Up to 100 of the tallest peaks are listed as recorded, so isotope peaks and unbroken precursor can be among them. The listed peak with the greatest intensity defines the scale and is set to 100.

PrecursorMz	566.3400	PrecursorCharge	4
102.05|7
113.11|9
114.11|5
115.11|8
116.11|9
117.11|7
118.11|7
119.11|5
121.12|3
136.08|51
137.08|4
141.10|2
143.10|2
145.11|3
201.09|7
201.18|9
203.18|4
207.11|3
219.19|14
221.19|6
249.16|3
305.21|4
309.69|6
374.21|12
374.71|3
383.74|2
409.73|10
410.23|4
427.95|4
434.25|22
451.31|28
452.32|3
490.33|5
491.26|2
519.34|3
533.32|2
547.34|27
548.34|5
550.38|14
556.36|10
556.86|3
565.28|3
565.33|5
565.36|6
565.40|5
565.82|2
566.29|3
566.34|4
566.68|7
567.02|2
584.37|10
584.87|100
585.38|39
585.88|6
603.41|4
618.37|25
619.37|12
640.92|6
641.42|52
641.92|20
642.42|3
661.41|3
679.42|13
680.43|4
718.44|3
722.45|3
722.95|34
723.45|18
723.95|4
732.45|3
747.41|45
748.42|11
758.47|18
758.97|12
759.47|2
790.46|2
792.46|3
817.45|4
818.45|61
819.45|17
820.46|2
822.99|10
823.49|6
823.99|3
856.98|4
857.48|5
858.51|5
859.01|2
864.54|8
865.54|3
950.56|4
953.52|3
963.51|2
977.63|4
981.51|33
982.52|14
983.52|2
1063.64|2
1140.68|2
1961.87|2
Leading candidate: [+304.2054]-EIAEAYLGK[+304.2054]EVK[+304.2054] (near certain)
PTMs: an iTRAQ 8-plex tag on the N-terminus, an iTRAQ 8-plex tag on K9 and an iTRAQ 8-plex tag on K12 | Molecular formula: C82[13C]21H172N23[15N]3O29 | Bond coverage: 11 of 11 | Neutral mass: 2261.331 Da | Residues whose order the peaks leave open: none
Annotated peaks:
451.31 → y1
550.38 → y2
679.42 → y3
556.36 → y4^2
584.87 → y5^2
641.42 → y6^2
427.95 → y6^3
722.95 → y7^2
758.47 → y8^2
822.99 → y9^2
858.51 → y10^2
434.25 → b1
547.34 → b2
618.37 → b3
747.41 → b4
818.45 → b5
981.51 → b6
792.46 → b9^2
856.98 → b10^2
661.41 → y3-H2O
963.51 → b6-H2O
519.34 → a2
790.46 → a5
953.52 → a6
566.34 → prec^4
201.09 → internal AE
490.33 → internal GK[+304.2054]
603.41 → internal LGK[+304.2054]
619.37 → internal GK[+304.2054]E
718.44 → internal GK[+304.2054]EV
732.45 → internal LGK[+304.2054]E
102.05 → immonium E
136.08 → immonium Y
305.21 → intact tag
113.11 → reporter ion
114.11 → reporter ion
115.11 → reporter ion
116.11 → reporter ion
117.11 → reporter ion
118.11 → reporter ion
119.11 → reporter ion
121.12 → reporter ion
137.08 → immonium Y M+1
452.32 → y1 M+1
548.34 → b2 M+1
556.86 → y4^2 M+1
585.38 → y5^2 M+1
585.88 → y5^2 M+2
641.92 → y6^2 M+1
642.42 → y6^2 M+2
680.43 → y3 M+1
723.45 → y7^2 M+1
723.95 → y7^2 M+2
748.42 → b4 M+1
758.97 → y8^2 M+1
759.47 → y8^2 M+2
819.45 → b5 M+1
820.46 → b5 M+2
823.49 → y9^2 M+1
823.99 → y9^2 M+2
857.48 → b10^2 M+1
859.01 → y10^2 M+1
982.52 → b6 M+1
983.52 → b6 M+2

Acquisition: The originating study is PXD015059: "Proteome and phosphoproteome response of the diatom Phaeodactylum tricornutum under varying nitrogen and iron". The sample was obtained from Phaeodactylum tricornutum. Sample conditions: material: cells; fraction: fraction 4. Acquired on LTQ Orbitrap Velos.